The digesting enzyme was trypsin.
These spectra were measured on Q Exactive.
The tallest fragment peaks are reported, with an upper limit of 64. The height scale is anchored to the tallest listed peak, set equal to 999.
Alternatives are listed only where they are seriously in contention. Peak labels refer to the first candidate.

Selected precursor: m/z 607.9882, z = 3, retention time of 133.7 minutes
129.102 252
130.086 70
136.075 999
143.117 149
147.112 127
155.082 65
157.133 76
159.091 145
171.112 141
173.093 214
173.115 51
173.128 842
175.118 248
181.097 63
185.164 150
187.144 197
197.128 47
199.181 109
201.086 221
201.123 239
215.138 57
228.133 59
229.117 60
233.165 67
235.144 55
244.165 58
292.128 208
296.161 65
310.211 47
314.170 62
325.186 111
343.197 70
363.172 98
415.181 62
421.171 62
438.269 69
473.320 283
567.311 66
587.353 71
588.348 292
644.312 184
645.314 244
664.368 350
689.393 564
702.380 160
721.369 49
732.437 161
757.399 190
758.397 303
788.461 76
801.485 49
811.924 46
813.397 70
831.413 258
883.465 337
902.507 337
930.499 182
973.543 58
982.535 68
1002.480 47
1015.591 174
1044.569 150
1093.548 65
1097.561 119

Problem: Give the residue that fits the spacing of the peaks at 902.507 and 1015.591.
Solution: Gap 113.084: leucine or isoleucine (L/I), residue mass 113.084.

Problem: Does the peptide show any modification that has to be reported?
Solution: Yes. Mods: deamidation on N11.

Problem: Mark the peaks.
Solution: 175.118 (y1 +R), 473.320 (y4 +GLK), 588.348 (y5 +N[Deamidated]), 689.393 (y6 +T), 788.461 (y7 +V), 902.507 (y8 +N), 1015.591 (y9 +L), 201.123 (b2 +SL), 721.369 (y12-NH3 2+), 173.128 (a2), 143.117 (internal-GL-CO), 171.112 (internal-GL), 228.133 (internal-LN), 292.128 (internal-YQ), 421.171 (internal-YQE), 136.075 (imm Y), 159.091 (imm W)

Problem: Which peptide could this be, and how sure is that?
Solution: SLYQEWLNVTN[Deamidated]GLKR
Chance of being right: 98%